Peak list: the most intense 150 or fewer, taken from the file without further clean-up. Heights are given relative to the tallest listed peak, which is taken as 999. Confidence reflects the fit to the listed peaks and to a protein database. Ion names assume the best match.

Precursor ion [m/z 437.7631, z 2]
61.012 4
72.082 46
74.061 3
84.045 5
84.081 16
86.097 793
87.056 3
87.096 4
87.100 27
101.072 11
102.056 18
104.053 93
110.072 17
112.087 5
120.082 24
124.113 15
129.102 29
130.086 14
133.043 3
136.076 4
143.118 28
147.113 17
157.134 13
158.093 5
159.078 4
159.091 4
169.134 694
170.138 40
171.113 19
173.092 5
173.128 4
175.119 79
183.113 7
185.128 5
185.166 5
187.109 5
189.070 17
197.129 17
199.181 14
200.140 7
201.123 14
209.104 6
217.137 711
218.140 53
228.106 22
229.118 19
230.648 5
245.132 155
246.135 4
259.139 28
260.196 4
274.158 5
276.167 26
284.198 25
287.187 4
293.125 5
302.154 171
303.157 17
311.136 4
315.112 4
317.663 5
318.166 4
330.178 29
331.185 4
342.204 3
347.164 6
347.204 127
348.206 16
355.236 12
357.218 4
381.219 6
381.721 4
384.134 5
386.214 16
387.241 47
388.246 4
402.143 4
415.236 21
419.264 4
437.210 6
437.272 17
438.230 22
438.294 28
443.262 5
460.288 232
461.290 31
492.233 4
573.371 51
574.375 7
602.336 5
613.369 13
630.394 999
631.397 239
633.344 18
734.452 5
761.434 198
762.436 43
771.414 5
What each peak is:
ion	m/z
imm T	74.061
imm L/I	86.097
imm L/I M+1	87.100
imm M	104.053
imm R-NH3	112.087
int GL-CO	143.118
int IA-CO	157.134
y1-NH3	158.093
int GL	171.113
int AT	173.092
y1	175.119
int IA	185.128
int MG	189.070
a2	217.137
a2 M+1	218.140
y4++	230.648
b2	245.132
b2 M+1	246.135
y2-NH3	259.139
a3	274.158
y2	276.167
int GLI	284.198
y5++	287.187
b3	302.154
b3 M+1	303.157
y3-NH3	330.178
y3-NH3 M+1	331.185
y3	347.204
y3 M+1	348.206
int GLIA	355.236
y7++	381.219
y7++ M+1	381.721
a4	387.241
a4 M+1	388.246
b4	415.236
y4-NH3	443.262
y4	460.288
y4 M+1	461.290
y5	573.371
y5 M+1	574.375
y6-NH3	613.369
y6	630.394
y6 M+1	631.397
y7	761.434
y7 M+1	762.436
Ranking:
  LMGLIATR - 99%
Molecular formula: C38H71N11O10S | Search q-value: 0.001 | Protein match: Cytochrome ubiquinol oxidase subunit I (cydA, A0A6L9JN23) | Protein positions: 291-298 | Residues whose order the peaks leave open: none

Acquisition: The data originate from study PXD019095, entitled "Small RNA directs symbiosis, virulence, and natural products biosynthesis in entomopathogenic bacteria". Species: Photorhabdus laumondii. Proteins were proteolysed with trypsin. Data acquired on Q Exactive.